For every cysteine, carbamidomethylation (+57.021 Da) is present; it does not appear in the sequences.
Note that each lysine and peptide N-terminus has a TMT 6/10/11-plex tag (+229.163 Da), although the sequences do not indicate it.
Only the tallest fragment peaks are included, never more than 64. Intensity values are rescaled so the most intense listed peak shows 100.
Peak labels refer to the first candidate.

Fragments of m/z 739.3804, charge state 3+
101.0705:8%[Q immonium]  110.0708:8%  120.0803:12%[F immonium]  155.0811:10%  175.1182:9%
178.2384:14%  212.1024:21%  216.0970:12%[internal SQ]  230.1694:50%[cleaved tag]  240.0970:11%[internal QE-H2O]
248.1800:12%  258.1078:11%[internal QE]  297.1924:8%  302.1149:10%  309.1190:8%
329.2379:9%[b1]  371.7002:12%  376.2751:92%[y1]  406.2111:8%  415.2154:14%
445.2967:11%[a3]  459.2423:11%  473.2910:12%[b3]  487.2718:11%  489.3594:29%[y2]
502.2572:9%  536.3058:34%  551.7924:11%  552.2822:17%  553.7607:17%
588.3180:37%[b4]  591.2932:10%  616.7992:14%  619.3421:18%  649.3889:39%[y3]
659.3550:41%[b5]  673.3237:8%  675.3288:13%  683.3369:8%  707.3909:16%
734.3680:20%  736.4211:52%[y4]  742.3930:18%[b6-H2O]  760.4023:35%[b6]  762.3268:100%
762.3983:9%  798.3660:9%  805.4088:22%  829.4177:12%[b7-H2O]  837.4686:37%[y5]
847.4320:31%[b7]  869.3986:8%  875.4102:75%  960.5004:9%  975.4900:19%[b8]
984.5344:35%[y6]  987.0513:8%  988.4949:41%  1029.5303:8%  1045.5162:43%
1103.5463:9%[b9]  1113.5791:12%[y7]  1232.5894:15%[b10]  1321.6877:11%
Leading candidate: VGSDATSQQEFTSCLK - 0.99
Calculated monoisotopic mass: 2215.1196 Da; Precursor error: -0.1 ppm; Protein: Peroxisomal biogenesis factor 19 (PEX19, A0ABI7WXI1); Protein positions: 214-229; Protein's organism: Felis catus; Neutral mass: 2215.119 Da; Order not shown by the fragments: G2-S3
Probably co-isolated: EQCDLLGPGM[+15.9949]ADM[+15.9949]CK, charge 3, m/z 739.01; its peaks: 487.2718 is b2; 536.3058 is y2; 683.3369 is y3; 762.3268 is b4; 798.3660 is y4; 869.3986 is y5; 875.4102 is b5; 988.4949 is b6; 1045.5162 is b7

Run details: The sample under study is from Felis catus. Sample conditions: material: kidney cortex. The peptides come from proteins digested with trypsin. Instrument used: Orbitrap Fusion Lumos.